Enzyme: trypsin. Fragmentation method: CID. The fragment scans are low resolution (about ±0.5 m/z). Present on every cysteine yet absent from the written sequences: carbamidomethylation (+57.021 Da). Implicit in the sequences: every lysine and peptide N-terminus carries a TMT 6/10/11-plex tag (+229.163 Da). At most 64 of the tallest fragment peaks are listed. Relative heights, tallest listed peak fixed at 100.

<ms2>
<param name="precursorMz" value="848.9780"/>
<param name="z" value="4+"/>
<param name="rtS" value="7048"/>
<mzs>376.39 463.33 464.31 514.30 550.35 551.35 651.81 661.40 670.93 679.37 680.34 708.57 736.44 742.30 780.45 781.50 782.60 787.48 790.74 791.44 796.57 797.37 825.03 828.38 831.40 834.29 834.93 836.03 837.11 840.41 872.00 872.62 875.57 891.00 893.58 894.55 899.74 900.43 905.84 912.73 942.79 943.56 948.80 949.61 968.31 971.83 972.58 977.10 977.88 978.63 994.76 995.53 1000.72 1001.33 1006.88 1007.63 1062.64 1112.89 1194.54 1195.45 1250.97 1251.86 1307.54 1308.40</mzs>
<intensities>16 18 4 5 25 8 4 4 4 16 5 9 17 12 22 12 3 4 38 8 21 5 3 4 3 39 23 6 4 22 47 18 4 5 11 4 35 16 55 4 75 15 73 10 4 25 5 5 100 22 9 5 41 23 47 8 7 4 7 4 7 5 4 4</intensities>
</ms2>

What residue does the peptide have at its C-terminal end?
K (lysine).

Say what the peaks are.
ion	m/z
y1 +K	376.39
y2 +S	463.33
y3 +S	550.35
y4 +E	679.37
y5 +T	780.45
y6 +L	893.58
b5	1000.72
b13^2	912.73
b14^2 +E	977.10
b16^3 +GL	708.57
b17^3 +T	742.30
b20^3 +YLL	872.00
b21^3 +T	905.84
b22^3 +E	948.80
b23^3 +S	977.88
b24^3 +S	1006.88
y4-H2O	661.40
y6-H2O	875.57
b3-H2O	796.57
y13^2 or b11^2	834.93
y2 isotope	464.31
y3 isotope	551.35
y4 isotope	680.34
y5 isotope	781.50
y6 isotope	894.55

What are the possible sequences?
KLNVSSDTVQHGVEGLTYLLTESSK
Probability: 99%

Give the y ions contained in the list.
y1, y2, y3, y4, y5 and y6.

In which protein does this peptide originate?
COMM domain-containing protein 2 (COMMD2, Q86X83), residues 50 to 74.

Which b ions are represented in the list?
b5, b13, b14, b16, b17, b20, b21, b22, b23 and b24.

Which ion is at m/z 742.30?
The annotation at m/z 742.30 is b17^3, which stands for the first 17 residues (KLNVSSDTVQHGVEGLT), charge 3+.